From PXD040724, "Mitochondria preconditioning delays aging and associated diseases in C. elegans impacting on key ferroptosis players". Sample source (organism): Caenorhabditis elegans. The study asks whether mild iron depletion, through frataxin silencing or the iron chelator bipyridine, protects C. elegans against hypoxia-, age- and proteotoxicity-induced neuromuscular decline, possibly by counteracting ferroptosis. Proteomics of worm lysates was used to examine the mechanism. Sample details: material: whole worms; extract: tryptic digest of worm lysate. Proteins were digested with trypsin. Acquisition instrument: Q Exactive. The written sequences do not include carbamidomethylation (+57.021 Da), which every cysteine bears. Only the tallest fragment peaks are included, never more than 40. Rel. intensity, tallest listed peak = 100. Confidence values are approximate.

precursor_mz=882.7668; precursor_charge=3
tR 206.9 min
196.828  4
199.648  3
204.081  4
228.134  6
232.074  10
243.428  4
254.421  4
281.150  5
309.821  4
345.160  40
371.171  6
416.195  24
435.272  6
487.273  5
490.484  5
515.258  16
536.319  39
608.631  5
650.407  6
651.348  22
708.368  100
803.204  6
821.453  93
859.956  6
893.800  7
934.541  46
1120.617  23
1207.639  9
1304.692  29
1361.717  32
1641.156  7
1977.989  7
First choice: CALAVFSMGSGGFGPSWILGDTFIR [very high, 99%]
Error: +0.6 ppm; Share of listed intensity explained: 86%; Cleavages seen: 14 of 24; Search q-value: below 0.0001; Protein: Aspartic protease 1 (asp-1, G5EEI4); Location: 349-373; Protein's organism: Caenorhabditis elegans; Residues whose order the peaks leave open: C1-A2, F6-F13, F23-R25
Peaks accounted for:
ion	m/z
a2	204.081
b2	232.074
b3	345.160
int. PSW	371.171
b4	416.195
y3	435.272
a5	487.273
b5	515.258
y4	536.319
y5	651.348
y6	708.368
y7	821.453
y8	934.541
y9	1120.617
y10	1207.639
y11	1304.692
y12	1361.717